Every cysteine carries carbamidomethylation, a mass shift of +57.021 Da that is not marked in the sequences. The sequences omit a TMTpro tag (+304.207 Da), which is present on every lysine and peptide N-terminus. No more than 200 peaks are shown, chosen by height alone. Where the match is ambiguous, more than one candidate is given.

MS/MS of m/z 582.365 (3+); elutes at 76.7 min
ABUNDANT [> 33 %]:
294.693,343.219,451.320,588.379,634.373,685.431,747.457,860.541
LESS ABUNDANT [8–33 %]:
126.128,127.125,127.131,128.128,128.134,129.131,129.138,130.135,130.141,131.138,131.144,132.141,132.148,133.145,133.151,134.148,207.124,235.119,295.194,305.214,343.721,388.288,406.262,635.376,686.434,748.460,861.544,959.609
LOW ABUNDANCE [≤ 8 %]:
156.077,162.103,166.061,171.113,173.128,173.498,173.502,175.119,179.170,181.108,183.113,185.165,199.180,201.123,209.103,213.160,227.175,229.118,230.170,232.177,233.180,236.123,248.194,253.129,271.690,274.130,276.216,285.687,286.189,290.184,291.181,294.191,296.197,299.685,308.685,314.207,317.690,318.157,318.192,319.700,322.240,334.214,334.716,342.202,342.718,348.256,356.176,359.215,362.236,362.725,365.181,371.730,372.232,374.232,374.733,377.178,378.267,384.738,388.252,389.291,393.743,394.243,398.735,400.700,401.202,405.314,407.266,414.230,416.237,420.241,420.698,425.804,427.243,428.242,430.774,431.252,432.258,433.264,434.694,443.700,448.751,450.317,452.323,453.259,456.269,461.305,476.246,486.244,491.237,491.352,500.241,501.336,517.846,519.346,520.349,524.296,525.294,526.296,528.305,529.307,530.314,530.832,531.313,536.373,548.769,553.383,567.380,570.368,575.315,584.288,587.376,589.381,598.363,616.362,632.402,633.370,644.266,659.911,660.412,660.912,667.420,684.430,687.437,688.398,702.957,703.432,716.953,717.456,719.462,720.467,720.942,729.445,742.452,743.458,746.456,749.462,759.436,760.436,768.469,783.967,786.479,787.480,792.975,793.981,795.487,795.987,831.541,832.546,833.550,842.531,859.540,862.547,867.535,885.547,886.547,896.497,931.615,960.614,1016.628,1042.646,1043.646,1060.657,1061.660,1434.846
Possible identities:
1) TLDLLVTPHK - almost certain, 99%
Elemental formula: C68[13C]14H139N15[15N]4O21
Calculated mass: 1744.0744 Da
Matched intensity: 83%
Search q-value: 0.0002
Residues whose order the peaks leave open: none
Fragment annotation: reporter ion (126.128); reporter ion (127.125); reporter ion (127.131); reporter ion (128.128); reporter ion (128.134); reporter ion (129.131); reporter ion (129.138); reporter ion (130.135); reporter ion (130.141); reporter ion (131.138); reporter ion (131.144); reporter ion (132.141); reporter ion (132.148); reporter ion (133.145); reporter ion (133.151); reporter ion (134.148); int VT-CO (173.128); int VT-H2O (183.113); int LV-CO (185.165); int LL-CO (199.180); int VT (201.123); int PH-CO (207.124); int LV (213.160); int LL (227.175); int LD (229.118); int PH (235.119); int PH isotope (236.123); y2++ (294.693); y2++ isotope (295.194); int LVT-H2O (296.197); intact tag (305.214); int LVT (314.207); int LDL (342.202); y3++ (343.219); y3++ isotope (343.721); a1 (378.267); y4-H2O++ (384.738); y4++ (393.743); y4++ isotope (394.243); b1 (406.262); b1 isotope (407.266); y1 (451.320); y1 isotope (452.323); a2 (491.352); b2-H2O (501.336); b2 (519.346); b2 isotope (520.349); y2-H2O (570.368); y2 (588.379); y2 isotope (589.381); b3-H2O (616.362); b3 (634.373); b3 isotope (635.376); y3-H2O (667.420); y3 (685.431); y3 isotope (686.434); y3 2nd isotope (687.437); a4 (719.462); a4 isotope (720.467); b4-H2O (729.445); b4 (747.457); b4 isotope (748.460); b4 2nd isotope (749.462); y4-H2O (768.469); y4 (786.479); y4 isotope (787.480); a5 (832.546); a5 isotope (833.550); b5-H2O (842.531); b5 (860.541); b5 isotope (861.544); b5 2nd isotope (862.547); y5-H2O (867.535); y5 (885.547); y5 isotope (886.547); a6 (931.615); b6 (959.609); b6 isotope (960.614); b7-H2O (1042.646); b7-H2O isotope (1043.646); b7 (1060.657); b7 isotope (1061.660)

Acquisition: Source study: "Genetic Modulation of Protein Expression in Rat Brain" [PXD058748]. The sample was prepared from Rattus norvegicus. Sample conditions: material: whole brain. enzyme=trypsin. Instrument: Orbitrap Fusion; fragmentation: HCD.